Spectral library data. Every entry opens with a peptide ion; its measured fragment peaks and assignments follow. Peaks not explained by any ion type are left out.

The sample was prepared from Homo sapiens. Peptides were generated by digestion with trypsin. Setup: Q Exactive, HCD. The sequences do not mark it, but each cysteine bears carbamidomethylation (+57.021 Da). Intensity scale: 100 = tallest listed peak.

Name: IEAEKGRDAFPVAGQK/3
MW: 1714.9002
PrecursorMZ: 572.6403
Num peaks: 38
101.071 7 Q immonium
102.055 7 E immonium
120.081 10 F immonium
129.102 43 y1-H2O
130.086 13 y1-NH3
147.112 21 y1
169.133 5 internal PV-CO
186.123 4 internal KG
197.128 5 internal PV
215.139 50 a2
243.133 40 b2
257.160 3 y2-H2O
258.144 7 y2-NH3
275.171 3 y2
300.178 10 y6++
314.169 5 b3
332.192 13 y3
403.229 19 y4
491.930 12 y14+++
502.298 5 y5
534.943 9 y15+++
559.283 5 b10++
566.964 3 p-NH3+++
599.350 35 y6
607.808 4 b11++
628.834 3 y12-NH3++
637.352 19 y12++
657.341 7 b12++
692.863 6 b13++
701.873 18 y13++
728.879 9 y14-NH3++
737.391 100 y14++
746.412 4 y7
792.906 14 y15-H2O++
801.913 69 y15++
817.456 5 y8
1071.556 8 y10-NH3
1117.561 9 b10
Assignment confidence: very high

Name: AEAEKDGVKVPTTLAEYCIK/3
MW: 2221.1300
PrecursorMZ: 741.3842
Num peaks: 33
102.055 16 E immonium
129.102 100 y1-H2O
130.086 15 y1-NH3
133.043 11 C(cam) immonium
136.075 25 Y immonium
147.113 29 y1
171.113 14 internal PT-CO
173.092 32 a2
181.097 6 internal PT-H2O
199.107 15 internal PT
201.087 45 b2
215.138 7 internal TL
260.196 7 y2
272.123 12 b3
401.166 7 b4
420.225 9 y3
505.267 12 b10-H2O++
514.274 16 b10++
583.284 15 y4
598.302 32 y10++
644.286 10 b6
712.330 15 y5
783.368 43 y6
800.376 30 b8
896.453 22 y7
911.486 7 y16++
928.472 14 b9
997.501 34 y8
1009.529 23 b10-H2O
1011.528 8 y18++
1027.538 30 b10
1098.545 23 y9
1195.599 85 y10
Assignment confidence: very high